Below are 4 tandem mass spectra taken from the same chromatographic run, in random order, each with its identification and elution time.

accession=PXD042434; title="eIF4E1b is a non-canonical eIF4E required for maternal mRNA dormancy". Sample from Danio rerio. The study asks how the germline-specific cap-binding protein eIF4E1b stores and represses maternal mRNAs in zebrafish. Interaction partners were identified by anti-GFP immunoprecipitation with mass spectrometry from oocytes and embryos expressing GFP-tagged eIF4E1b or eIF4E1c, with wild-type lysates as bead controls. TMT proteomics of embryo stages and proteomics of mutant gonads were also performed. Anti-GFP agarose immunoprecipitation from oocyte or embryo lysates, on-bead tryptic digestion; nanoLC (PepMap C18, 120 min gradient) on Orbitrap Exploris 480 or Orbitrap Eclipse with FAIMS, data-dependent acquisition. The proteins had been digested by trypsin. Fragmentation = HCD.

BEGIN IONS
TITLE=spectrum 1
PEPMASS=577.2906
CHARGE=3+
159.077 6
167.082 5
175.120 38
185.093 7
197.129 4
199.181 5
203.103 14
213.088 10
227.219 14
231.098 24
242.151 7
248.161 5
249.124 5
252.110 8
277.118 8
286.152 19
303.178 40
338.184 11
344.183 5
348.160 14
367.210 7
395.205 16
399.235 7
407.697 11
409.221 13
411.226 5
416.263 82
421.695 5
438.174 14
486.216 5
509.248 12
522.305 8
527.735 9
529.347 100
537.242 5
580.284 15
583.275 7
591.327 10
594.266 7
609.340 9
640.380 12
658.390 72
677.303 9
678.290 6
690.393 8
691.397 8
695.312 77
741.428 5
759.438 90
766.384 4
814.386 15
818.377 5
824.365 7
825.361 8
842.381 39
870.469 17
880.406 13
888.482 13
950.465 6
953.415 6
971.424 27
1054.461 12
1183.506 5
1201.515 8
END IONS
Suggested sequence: TGVHNADFETEIIQR (almost certain, 99%)
Matched peaks: 529.347 is y4 | 759.438 is y6 | 416.263 is y3 | 695.312 is b7 | 658.390 is y5 | 303.178 is y2 | 842.381 is b8 | 175.120 is y1 | 971.424 is b9 | 231.098 is int(ET) | 286.152 is y2-NH3 | 870.469 is y7-H2O | 395.205 is b4 | 580.284 is b6 | 814.386 is a8 | 438.174 is int(HNAD) | 348.160 is b7 2+ | 203.103 is int(ET-CO) | 888.482 is y7 | 509.248 is b5 | 1054.461 is b10-H2O | 640.380 is y5-H2O | 213.088 is int(ET-H2O) | 527.735 is b10-H2O 2+ | 677.303 is b7-H2O | 825.361 is b8-NH3 | 252.110 is int(HN) | 277.118 is int(FE) | 1201.515 is b11 | 824.365 is b8-H2O | 242.151 is int(IQ) | 399.235 is y3-NH3 | 367.210 is a4 | 953.415 is b9-H2O | 678.290 is b7-NH3 | 159.077 is b2 | 249.124 is int(FE-CO) | 344.183 is int(TEI) | 1183.506 is b11-H2O | 486.216 is b9 2+ | 741.428 is y6-H2O | 421.695 is b8 2+
Retention time: 58.4 min

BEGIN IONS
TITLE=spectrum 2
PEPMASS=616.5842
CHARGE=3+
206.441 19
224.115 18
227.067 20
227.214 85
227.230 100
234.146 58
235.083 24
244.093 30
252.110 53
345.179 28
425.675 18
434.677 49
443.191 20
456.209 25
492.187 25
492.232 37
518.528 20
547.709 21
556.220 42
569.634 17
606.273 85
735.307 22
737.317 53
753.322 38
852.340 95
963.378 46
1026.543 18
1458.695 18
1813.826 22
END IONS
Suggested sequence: NHKDEEDQDMNEESK (almost certain, 99%)
Matched peaks: 852.340 is y7 | 606.273 is y5 | 234.146 is y2 | 737.317 is y6 | 252.110 is b2 | 434.677 is b7 2+ | 963.378 is y8-NH3 | 556.220 is b9 2+ | 753.322 is b6 | 492.232 is y4 | 244.093 is int(DQ) | 345.179 is y3-H2O | 235.083 is b2-NH3 | 735.307 is b6-H2O | 547.709 is b9-NH3 2+ | 224.115 is a2 | 425.675 is b7-H2O 2+
Retention time: 11.6 min

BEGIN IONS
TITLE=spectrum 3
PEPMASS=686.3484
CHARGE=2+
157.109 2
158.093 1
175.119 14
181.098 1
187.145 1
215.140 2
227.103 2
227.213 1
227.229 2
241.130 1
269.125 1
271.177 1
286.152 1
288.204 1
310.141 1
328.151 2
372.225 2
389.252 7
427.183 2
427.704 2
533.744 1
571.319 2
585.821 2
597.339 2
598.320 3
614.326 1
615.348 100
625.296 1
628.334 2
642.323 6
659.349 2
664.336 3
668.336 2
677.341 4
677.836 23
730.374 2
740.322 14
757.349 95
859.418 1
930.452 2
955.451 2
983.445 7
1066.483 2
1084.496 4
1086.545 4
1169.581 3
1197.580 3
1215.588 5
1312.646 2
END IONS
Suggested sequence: REGVAEDPETIR (almost certain, 99%)
Matched peaks: 615.348 is y5 | 757.349 is b7 | 677.836 is prec-NH3 2+ | 740.322 is b7-NH3 | 175.119 is y1 | 983.445 is b9 | 389.252 is y3 | 642.323 is b6 | 1215.588 is y11 | 1086.545 is y10 | 1084.496 is b10 | 677.341 is prec-H2O 2+ | 598.320 is y5-NH3 | 1197.580 is b11 | 1169.581 is a11 | 597.339 is y5-H2O | 157.109 is y1-H2O | 1066.483 is b10-H2O | 930.452 is y8 | 227.103 is int(PE) | 730.374 is y6 | 955.451 is a9 | 328.151 is int(PET) | 215.140 is int(TI) | 372.225 is y3-NH3 | 427.704 is b8 2+ | 187.145 is int(TI-CO) | 158.093 is y1-NH3 | 533.744 is b10-H2O 2+ | 286.152 is b2 | 271.177 is y2-NH3 | 310.141 is int(PET-H2O) | 269.125 is b2-NH3 | 625.296 is b6-NH3 | 288.204 is y2 | 614.326 is a6 | 859.418 is y7
Retention time: 29.7 min

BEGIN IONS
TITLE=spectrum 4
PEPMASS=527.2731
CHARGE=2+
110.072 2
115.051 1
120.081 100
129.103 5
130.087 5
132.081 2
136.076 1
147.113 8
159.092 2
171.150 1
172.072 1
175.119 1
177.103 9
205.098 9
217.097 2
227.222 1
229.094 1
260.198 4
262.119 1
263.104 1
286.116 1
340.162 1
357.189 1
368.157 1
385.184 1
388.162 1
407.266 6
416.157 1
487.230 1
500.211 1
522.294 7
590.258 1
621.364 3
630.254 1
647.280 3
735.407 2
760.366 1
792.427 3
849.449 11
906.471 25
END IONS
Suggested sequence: FGGGNVDFLK (almost certain, 99%)
Matched peaks: 120.081 is imm. F | 906.471 is y9 | 849.449 is y8 | 205.098 is b2 | 177.103 is a2 | 147.113 is y1 | 522.294 is y4 | 407.266 is y3 | 130.087 is y1-NH3 | 129.103 is y1-H2O | 260.198 is y2 | 621.364 is y5 | 792.427 is y7 | 647.280 is b7 | 735.407 is y6 | 262.119 is b3 | 630.254 is b7-NH3 | 416.157 is b5-NH3 | 229.094 is int(GGN) | 172.072 is int(GN) | 286.116 is int(GGGN) | 263.104 is int(DF) | 115.051 is int(GG)
Retention time: 69.6 min